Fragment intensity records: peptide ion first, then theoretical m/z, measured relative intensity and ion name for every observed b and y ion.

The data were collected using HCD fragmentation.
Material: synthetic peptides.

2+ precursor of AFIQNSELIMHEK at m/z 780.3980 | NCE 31
147.113	5	y1
219.113	100	b2
276.155	15	y2
332.197	20	b3
413.214	57	y3
460.255	4	b4
493.752	2	y8^2
544.255	69	y4
550.774	2	y9^2
574.298	5	b5
614.803	11	y10^2
657.339	32	y5
661.330	2	b6
671.345	16	y11^2
744.879	3	y12^2
770.423	27	y6
790.373	2	b7
899.466	19	y7
903.457	2	b8
986.498	39	y8
1100.541	76	y9
1228.599	38	y10
1341.683	17	y11

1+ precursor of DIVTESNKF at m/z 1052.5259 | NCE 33
229.118	100	b2
294.181	43	y2
328.187	66	b3
408.224	27	y3
429.234	38	b4
495.256	55	y4
558.277	10	b5
624.299	17	y5
645.309	11	b6
725.346	38	y6
824.415	19	y7

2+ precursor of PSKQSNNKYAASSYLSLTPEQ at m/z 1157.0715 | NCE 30
147.076	11	y1
276.119	6	y2
313.187	4	b3
373.172	100	y3
441.246	3	b4
474.219	24	y4
642.321	2	b6
674.336	2	y6
756.363	4	b7
763.865	6	b14^2
787.420	2	y7
820.407	7	b15^2
863.923	6	b16^2
884.458	5	b8
920.465	5	b17^2
970.989	14	b18^2
1047.522	3	b9
1118.559	4	b10
1189.596	5	b11
1276.628	3	b12
1363.660	3	b13
1526.723	2	b14
1639.807	3	b15
1839.924	2	b17
1940.971	4	b18

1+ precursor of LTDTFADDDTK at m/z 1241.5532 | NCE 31
248.160	26	y2
363.187	25	y3
431.214	23	b4
478.214	71	y4
578.282	30	b5
593.241	89	y5
649.319	20	b6
664.278	98	y6
764.346	28	b7
811.347	42	y7
879.373	22	b8
912.395	100	y8
994.400	79	b9
1027.422	38	y9
1095.448	26	b10

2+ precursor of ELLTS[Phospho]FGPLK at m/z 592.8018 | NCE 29
147.113	41	y1
243.134	95	b2
260.197	8	y2
356.218	10	b3
357.250	32	y3
414.271	70	y4
415.196	15	y7^2
471.738	51	y8^2
528.280	8	y9^2
561.340	51	y5
728.338	85	y6
829.386	67	y7
942.470	100	y8
1055.554	7	y9

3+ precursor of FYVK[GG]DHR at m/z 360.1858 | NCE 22
156.593	2	y2^2
175.119	6	y1
311.139	10	b2
312.178	31	y2
335.175	16	y4^2
384.709	100	y5^2
427.205	12	y3
466.241	91	y6^2
669.343	17	y4
768.411	2	y5

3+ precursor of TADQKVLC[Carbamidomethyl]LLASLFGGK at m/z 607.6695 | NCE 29
147.113	18	y1
173.092	25	b2
204.134	5	y2
261.156	16	y3
288.119	5	b3
408.224	16	y4
416.178	4	b4
458.731	18	b8^2
515.273	16	b9^2
521.308	10	y5
571.816	4	b10^2
589.834	6	y11^2
608.340	100	y6
643.341	12	b6
679.377	95	y7
703.415	11	y13^2
756.425	10	b7
767.445	6	y14^2
792.461	44	y8
824.958	34	y15^2
860.477	15	y16^2
905.545	16	y9
916.456	20	b8
1029.540	24	b9
1065.576	10	y10
1178.660	10	y11

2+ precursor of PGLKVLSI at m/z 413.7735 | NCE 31
132.102	69	y1
155.081	42	b2
219.134	100	y2
248.168	3	b5^2
268.166	38	b3
304.710	5	b6^2
332.218	3	y3
348.226	10	b7^2
396.261	45	b4
495.329	36	b5
559.381	11	y5
608.413	37	b6
672.465	10	y6
695.445	33	b7
729.487	32	y7

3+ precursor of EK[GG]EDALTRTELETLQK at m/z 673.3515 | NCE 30
147.113	17	y1
275.171	11	y2
372.188	7	b2
388.255	4	y3
489.303	9	y4
501.230	4	b3
559.314	4	y9^2
609.838	16	y10^2
618.346	4	y5
666.380	23	y11^2
700.854	2	b11^2
701.899	33	y12^2
731.430	8	y6
759.412	53	y13^2
765.376	3	b12^2
815.900	11	b13^2
823.933	100	y14^2
860.472	2	y7
945.002	3	y15^2
961.520	3	y8

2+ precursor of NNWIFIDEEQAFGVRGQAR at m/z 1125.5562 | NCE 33
175.119	15	y1
229.093	24	b2
246.156	2	y2
415.172	47	b3
431.236	11	y4
528.257	14	b4
545.299	8	y10^2
587.337	1	y5
609.821	12	y11^2
674.342	100	y12^2
731.855	4	y13^2
743.427	1	y7
788.409	5	b6
861.932	4	y15^2
890.495	1	y8
903.436	1	b7
918.474	3	y16^2
961.533	1	y9
1011.513	7	y17^2
1089.591	5	y10
1218.634	4	y11
1347.676	5	y12
1462.703	1	y13

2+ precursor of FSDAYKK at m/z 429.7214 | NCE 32
147.113	35	y1
235.108	18	b2
275.208	47	y2
350.135	15	b3
356.187	7	y6^2
421.172	4	b4
438.271	18	y3
509.308	36	y4
624.335	53	y5
711.367	100	y6